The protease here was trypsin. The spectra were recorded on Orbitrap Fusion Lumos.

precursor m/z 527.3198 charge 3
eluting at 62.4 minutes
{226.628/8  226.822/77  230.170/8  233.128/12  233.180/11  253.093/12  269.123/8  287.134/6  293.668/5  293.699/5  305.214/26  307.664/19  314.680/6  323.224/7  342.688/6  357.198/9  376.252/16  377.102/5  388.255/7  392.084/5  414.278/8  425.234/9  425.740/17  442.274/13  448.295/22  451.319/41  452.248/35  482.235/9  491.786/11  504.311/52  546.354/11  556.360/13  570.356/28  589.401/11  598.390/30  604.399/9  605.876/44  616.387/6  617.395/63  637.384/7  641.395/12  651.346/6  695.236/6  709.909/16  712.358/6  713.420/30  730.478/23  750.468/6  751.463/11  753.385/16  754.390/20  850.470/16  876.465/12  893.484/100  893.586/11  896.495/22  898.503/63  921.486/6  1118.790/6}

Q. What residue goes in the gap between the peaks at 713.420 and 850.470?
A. It works out to 137.050, which fits histidine (H) (residue mass 137.059).

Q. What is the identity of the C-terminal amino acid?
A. Lysine, i.e. K.

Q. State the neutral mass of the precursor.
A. The calculation (m/z − 1.00728) × 3 returns 1578.938 Da.

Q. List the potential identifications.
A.
  (+304.21)-AQIIHDFK(+304.21) 99%

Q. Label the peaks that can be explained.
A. {"305.214": "intact tag", "376.252": "b1+", "425.740": "y4++", "451.319": "y1+", "491.786": "b6++", "504.311": "b2+", "589.401": "a3+", "598.390": "y2+", "617.395": "b3+", "713.420": "y3+", "730.478": "b4+", "850.470": "y4+"}

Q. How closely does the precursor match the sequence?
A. We calculate m/z 527.3199, so the error is -0.2 ppm.